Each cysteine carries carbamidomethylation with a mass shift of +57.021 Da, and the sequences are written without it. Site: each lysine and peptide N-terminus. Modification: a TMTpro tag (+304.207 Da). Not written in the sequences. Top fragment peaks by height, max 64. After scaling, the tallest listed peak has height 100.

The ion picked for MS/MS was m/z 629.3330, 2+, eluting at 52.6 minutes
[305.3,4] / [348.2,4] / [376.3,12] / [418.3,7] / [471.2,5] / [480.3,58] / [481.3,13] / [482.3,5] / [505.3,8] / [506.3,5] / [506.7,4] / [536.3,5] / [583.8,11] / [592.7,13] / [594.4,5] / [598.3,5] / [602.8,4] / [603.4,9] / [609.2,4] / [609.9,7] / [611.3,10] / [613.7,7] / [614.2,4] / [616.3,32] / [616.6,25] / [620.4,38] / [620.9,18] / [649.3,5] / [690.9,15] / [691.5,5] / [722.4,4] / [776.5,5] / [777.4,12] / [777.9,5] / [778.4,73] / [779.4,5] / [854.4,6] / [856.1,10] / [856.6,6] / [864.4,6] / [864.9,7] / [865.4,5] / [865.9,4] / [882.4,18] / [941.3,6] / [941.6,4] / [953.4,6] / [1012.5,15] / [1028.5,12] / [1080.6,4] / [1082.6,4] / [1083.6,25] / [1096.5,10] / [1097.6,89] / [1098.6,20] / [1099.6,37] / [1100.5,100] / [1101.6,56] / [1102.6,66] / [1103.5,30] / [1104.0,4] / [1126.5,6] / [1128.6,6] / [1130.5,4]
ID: ACLEYAAR
How sure: 99%
Elemental formula: C48[13C]7H89N13[15N]2O16S
Monoisotopic mass: 1256.6508 Da
Precursor mass error: +0.5 ppm
Backbone bonds with an ion: 6 of 7
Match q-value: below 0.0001
Organism: Streptomyces formicae
Neutral mass: 1256.651 Da
Order not fixed by the main ion series: Y5-A6
Peak labels: 305.3 is y5++ | 348.2 is a1 | 376.3 is b1 | 480.3 is y4 | 481.3 is y4 iso1 | 536.3 is b2 | 609.2 is y5 | 620.4 is parent-H2O++ | 649.3 is b3 | 722.4 is y6 | 778.4 is b4 | 779.4 is b4 iso1 | 864.4 is y7-H2O | 882.4 is y7 | 1012.5 is b6 | 1083.6 is b7

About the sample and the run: The specimen is from Streptomyces formicae. Recorded for this sample: material: whole-cell biomass; medium: SFM agar; time: 5 days growth. Enzyme used for proteolysis: trypsin. Setup: Orbitrap Eclipse, CID. MS2 resolution: low (0.5 m/z tolerance).